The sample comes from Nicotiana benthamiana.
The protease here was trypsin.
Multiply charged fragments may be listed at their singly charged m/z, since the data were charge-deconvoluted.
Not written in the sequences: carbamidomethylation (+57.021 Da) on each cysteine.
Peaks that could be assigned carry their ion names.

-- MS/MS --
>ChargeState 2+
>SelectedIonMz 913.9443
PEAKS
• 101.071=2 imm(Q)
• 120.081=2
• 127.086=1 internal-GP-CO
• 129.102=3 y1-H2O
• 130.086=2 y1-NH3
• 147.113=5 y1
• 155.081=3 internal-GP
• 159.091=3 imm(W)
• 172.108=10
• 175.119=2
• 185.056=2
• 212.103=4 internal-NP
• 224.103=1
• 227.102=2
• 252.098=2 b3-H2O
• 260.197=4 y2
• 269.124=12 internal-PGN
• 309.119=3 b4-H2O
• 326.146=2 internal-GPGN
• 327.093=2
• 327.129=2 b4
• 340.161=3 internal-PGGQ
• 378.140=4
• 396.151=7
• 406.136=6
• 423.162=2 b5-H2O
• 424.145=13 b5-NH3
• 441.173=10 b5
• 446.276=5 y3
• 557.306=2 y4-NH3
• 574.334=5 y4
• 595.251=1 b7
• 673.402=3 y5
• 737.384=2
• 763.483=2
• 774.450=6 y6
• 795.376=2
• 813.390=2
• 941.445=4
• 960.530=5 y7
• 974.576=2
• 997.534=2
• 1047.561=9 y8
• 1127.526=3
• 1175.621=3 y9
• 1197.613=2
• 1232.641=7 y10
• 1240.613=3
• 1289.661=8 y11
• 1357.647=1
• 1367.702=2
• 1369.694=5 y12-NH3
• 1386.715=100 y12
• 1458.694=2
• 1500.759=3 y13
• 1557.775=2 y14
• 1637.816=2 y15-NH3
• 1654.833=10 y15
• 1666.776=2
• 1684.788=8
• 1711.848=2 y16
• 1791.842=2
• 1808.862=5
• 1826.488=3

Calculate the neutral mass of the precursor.
1825.874 Da, obtained as 2 × (m/z − 1.00728).

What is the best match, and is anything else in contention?
DGPGNPGGQSWTVQWLK (99%)

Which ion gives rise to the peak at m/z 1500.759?
m/z 1500.759 represents y13, namely the last 13 residues (NPGGQSWTVQWLK), charge 1+.

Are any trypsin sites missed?
None were missed.

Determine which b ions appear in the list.
b4, b5 and b7.